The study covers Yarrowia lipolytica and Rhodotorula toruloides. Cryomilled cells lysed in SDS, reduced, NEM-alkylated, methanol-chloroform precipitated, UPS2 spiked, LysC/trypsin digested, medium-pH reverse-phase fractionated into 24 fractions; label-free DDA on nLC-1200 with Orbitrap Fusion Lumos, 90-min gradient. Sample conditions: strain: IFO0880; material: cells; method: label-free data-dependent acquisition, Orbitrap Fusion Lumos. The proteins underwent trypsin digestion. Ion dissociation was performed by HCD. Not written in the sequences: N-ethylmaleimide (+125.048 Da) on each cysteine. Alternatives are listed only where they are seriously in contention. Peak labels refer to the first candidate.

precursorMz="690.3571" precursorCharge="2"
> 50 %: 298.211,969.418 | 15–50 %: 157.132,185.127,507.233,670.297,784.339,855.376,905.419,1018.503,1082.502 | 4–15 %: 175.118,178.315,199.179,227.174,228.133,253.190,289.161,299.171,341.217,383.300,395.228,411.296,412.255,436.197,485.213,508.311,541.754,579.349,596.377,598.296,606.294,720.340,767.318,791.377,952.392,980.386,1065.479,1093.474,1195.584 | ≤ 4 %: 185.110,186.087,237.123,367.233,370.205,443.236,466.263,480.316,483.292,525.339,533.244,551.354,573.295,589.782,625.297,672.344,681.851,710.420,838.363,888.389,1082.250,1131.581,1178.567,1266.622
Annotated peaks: 175.118 y1, 289.161 y2, 436.197 y3, 507.233 y4, 670.297 y5, 784.339 y6, 855.376 y7, 969.418 y8, 485.213 y8 2+, 1082.502 y9, 541.754 y9 2+, 1195.584 y10, 598.296 y10 2+, 1266.622 y11, 185.127 b2, 298.211 b3, 411.296 b4, 525.339 b5, 596.377 b6, 710.420 b7, 443.236 y4-CH4SO, 606.294 y5-CH4SO, 720.340 y6-CH4SO, 767.318 y6-NH3, 791.377 y7-CH4SO, 905.419 y8-CH4SO, 952.392 y8-NH3, 1018.503 y9-CH4SO, 1065.479 y9-NH3, 533.244 y9-NH3 2+, 1131.581 y10-CH4SO, 1178.567 y10-NH3, 589.782 y10-NH3 2+, 625.297 y11-NH3 2+, 508.311 b5-NH3, 579.349 b6-NH3, 157.132 a2, 383.300 a4, 186.087 NA internal, 199.179 LL-CO internal, 227.174 LL internal, 228.133 LN internal, 299.171 LNA internal, 341.217 LLN internal, 412.255 ALLN internal
Candidate: LALLNANYAM[+15.9949]NR (prob. 99%)
Calculated monoisotopic mass: 1378.7027 Da
Share of listed intensity explained: 89%
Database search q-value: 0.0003
Measured neutral mass: 1378.700 Da